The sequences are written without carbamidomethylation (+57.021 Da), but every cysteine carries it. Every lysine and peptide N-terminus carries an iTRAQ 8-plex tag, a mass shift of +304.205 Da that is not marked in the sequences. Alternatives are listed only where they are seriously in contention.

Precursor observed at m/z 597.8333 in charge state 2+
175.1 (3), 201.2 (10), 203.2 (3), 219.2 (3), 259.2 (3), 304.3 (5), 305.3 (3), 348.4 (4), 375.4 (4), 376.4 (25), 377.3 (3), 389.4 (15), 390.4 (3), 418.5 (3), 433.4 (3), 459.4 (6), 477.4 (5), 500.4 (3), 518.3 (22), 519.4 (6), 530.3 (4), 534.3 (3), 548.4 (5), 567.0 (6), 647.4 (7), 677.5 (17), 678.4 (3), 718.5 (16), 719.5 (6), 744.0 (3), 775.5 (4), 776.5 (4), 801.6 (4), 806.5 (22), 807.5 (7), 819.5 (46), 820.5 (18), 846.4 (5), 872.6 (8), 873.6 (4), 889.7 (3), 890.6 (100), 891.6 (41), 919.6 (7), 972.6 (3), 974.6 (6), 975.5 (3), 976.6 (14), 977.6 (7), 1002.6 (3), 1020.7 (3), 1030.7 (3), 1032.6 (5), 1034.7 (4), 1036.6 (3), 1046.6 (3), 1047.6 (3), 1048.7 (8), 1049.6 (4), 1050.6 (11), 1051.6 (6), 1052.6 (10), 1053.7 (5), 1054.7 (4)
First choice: ATAEELTR
Confidence: 99%
Theoretical neutral mass: 1193.6559 Da | Error: -3.2 ppm | Backbone bonds with an ion: 7 of 7 | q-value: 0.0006 | From protein: Ras association domain family member 8 (Rassf8, D4AAU5) | Order not shown by the fragments: none
Identified fragments: 175.1 is y1, 389.4 is y3, 518.3 is y4, 647.4 is y5, 718.5 is y6, 819.5 is y7, 376.4 is b1, 477.4 is b2, 548.4 is b3, 677.5 is b4, 806.5 is b5, 919.6 is b6, 1020.7 is b7, 259.2 is y2-17, 500.4 is y4-18, 459.4 is b2-18, 1002.6 is b7-18, 348.4 is a1, 377.3 is b1+i, 390.4 is y3+i, 519.4 is y4+i, 678.4 is b4+i, 719.5 is y6+i, 807.5 is b5+i, 820.5 is y7+i

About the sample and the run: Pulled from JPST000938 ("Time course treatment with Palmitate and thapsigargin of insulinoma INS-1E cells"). The sample derives from Rattus rattus. The peptides result from digestion with trypsin. The instrument in this experiment was LTQ Orbitrap Velos; ions were fragmented by CID. Expect fragment mass errors of up to 0.5 m/z.